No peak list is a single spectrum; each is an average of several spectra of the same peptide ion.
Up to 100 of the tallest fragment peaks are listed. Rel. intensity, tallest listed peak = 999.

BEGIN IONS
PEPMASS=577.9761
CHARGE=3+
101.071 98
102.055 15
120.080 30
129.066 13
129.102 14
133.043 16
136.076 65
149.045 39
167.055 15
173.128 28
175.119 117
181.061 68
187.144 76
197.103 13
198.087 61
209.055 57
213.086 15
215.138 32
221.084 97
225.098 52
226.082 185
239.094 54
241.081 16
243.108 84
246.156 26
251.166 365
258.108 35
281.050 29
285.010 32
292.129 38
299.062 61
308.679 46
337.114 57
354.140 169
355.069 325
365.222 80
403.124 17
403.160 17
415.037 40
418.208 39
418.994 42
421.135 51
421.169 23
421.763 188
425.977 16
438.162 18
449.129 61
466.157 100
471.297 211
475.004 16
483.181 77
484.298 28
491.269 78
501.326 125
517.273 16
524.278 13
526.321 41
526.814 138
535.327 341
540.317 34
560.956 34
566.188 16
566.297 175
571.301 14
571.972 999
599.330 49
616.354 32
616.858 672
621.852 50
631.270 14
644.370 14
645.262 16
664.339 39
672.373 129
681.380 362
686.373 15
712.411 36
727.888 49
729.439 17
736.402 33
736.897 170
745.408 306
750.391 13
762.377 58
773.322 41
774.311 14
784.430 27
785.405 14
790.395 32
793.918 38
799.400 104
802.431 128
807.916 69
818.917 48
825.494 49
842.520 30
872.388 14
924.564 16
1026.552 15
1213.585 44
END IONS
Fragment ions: 175.119 y1, 246.156 y2, 501.326 y4, 251.166 y4^2, 616.354 y5, 308.679 y5^2, 729.439 y6, 365.222 y6^2, 842.520 y7, 421.763 y7^2, 471.297 y8^2, 535.327 y9^2, 616.858 y10^2, 681.380 y11^2, 745.408 y12^2, 802.431 y13^2, 243.108 b2, 484.298 y4-NH3, 599.330 y5-NH3, 712.411 y6-NH3, 825.494 y7-NH3, 924.564 y8-NH3, 526.321 y9-H2O^2, 526.814 y9-NH3^2, 672.373 y11-H2O^2, 736.402 y12-H2O^2, 736.897 y12-NH3^2, 793.918 y13-NH3^2, 225.098 b2-H2O, 226.082 b2-NH3, 354.140 b3-NH3, 483.181 b4-NH3, 645.262 b5-H2O, 773.322 b6-H2O, 774.311 b6-NH3, 872.388 b7-H2O, 1213.585 b10-H2O, 101.071 a1, 571.972 precursor-H2O^3, 258.108 internal QE, 292.129 internal YQ, 403.160 internal QEY-H2O, 421.169 internal QEY, 102.055 Imm-E, 136.076 Imm-Y
Matches: {"QNQEYQVLLDVRAR": "99%"}
Mods: none
Chemical formula: C74H122N24O24
Theoretical neutral mass: 1730.9064 Da

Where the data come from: The sample was sourced from Homo sapiens. The fragmentation method was HCD.